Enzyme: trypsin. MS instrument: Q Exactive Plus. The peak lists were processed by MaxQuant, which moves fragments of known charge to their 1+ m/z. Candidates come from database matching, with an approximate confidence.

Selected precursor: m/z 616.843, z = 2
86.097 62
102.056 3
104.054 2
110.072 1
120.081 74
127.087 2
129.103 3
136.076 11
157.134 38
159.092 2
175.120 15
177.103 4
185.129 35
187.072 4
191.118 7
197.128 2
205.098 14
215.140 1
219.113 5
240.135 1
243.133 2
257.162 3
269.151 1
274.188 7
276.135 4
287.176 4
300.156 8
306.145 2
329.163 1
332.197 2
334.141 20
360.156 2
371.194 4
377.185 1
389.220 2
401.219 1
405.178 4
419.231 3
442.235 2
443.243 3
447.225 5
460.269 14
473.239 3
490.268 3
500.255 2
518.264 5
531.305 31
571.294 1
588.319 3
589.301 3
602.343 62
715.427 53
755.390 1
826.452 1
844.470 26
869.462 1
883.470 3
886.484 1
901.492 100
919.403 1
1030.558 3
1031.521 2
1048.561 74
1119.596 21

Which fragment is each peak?
m/z 175.12: y1+
m/z 274.19: y2+
m/z 460.27: y3+
m/z 531.31: y4+
m/z 602.34: y5+
m/z 715.43: y6+
m/z 844.47: y7+
m/z 901.49: y8+
m/z 1048.56: y9+
m/z 1119.60: y10+
m/z 185.13: b2+
m/z 332.20: b3+
m/z 389.22: b4+
m/z 518.26: b5+
m/z 257.16: y2-NH3+
m/z 443.24: y3-NH3+
m/z 826.45: y7-H2O+
m/z 1030.56: y9-H2O+
m/z 500.26: b5-H2O+
m/z 157.13: a2+
m/z 490.27: a5+
m/z 177.10: FG-CO internal
m/z 187.07: GE internal
m/z 191.12: AF-CO internal
m/z 205.10: FG internal
m/z 215.14: EL-CO internal
m/z 219.11: AF internal
m/z 243.13: EL internal
m/z 276.14: AFG internal
m/z 300.16: GEL internal
m/z 329.16: AAW internal
m/z 334.14: FGE internal
m/z 371.19: GELA internal
m/z 405.18: AFGE internal
m/z 447.23: FGEL internal
m/z 86.10: L/I immonium
m/z 102.06: E immonium
m/z 120.08: F immonium
m/z 159.09: W immonium

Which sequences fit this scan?
LAFGELAAWVR [99%]